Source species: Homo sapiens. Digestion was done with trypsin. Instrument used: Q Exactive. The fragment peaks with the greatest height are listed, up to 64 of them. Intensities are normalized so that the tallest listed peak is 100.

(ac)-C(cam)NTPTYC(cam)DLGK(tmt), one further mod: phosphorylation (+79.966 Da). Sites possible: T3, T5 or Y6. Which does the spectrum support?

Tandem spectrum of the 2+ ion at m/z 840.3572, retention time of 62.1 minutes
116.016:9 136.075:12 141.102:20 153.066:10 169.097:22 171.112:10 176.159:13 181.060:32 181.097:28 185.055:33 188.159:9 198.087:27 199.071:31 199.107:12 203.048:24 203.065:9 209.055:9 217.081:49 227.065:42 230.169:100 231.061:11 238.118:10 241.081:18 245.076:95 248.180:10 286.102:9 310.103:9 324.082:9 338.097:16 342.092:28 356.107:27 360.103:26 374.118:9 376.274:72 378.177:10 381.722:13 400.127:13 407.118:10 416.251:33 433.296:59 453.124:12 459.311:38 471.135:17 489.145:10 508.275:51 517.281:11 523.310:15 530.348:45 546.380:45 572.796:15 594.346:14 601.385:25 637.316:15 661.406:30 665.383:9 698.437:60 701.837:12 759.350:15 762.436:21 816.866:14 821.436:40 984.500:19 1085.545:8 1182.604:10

The modification lies on T3, hence (ac)-C(cam)NT(ph)PTYC(cam)DLGK(tmt). Checked against y7 at 1085.545 and y8 at 1182.604: T3 fits, no fit for T5. The site that agrees with y6 at 984.500, y7 at 1085.545 and y8 at 1182.604 is T3 and not Y6.

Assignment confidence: 99%
Fragment matches:
y1	376.274
y2	433.296
y3	546.380
y4	661.406
y5	821.436
y6	984.500
y7	1085.545
y8	1182.604
b1	203.048
b3-H3PO4	400.127
imm. Y	136.075
whole tag	230.169